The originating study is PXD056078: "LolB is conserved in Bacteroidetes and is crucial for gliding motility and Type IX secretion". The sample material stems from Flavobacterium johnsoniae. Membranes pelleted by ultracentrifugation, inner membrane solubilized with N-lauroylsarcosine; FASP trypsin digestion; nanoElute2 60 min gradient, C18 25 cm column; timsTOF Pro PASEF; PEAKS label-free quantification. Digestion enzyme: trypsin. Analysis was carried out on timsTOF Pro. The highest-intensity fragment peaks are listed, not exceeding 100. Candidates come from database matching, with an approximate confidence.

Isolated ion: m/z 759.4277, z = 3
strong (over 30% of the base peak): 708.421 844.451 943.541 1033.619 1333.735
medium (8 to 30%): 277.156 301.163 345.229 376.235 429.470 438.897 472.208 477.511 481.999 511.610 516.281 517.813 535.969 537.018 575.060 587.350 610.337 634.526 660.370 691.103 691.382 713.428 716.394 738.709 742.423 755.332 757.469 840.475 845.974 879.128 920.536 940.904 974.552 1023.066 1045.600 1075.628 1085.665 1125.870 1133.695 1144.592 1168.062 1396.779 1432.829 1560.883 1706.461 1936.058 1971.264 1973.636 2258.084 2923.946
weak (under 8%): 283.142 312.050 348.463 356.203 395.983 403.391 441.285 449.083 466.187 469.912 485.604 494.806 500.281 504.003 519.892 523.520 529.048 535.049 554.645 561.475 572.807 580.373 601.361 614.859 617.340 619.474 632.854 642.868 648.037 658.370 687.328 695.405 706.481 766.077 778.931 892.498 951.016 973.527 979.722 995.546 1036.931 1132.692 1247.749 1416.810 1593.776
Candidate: KTLPFGLYIVNSVQEEIGLR (highly likely)
Modifications: none
Calculated mass: 2275.2576 Da
Precursor error: +1.6 ppm
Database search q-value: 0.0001
Assigned peaks: 345.229 [y3 +GLR]; 716.394 [y6 +EEI]; 844.451 [y7 +Q]; 943.541 [y8 +V]; 1144.592 [y10 +NS]; 572.807 [y10^2]; 587.350 [b5]; 757.469 [b7 +GL]; 920.536 [b8 +Y]; 1033.619 [b9 +I]; 1132.692 [b10 +V]; 1333.735 [b12 +NS]; 1432.829 [b13 +V]; 1560.883 [b14 +Q]; 441.285 [y4-NH3]; 614.859 [b11-H2O^2]; 658.370 [b12-H2O^2]; 691.382 [int. PFGLYI]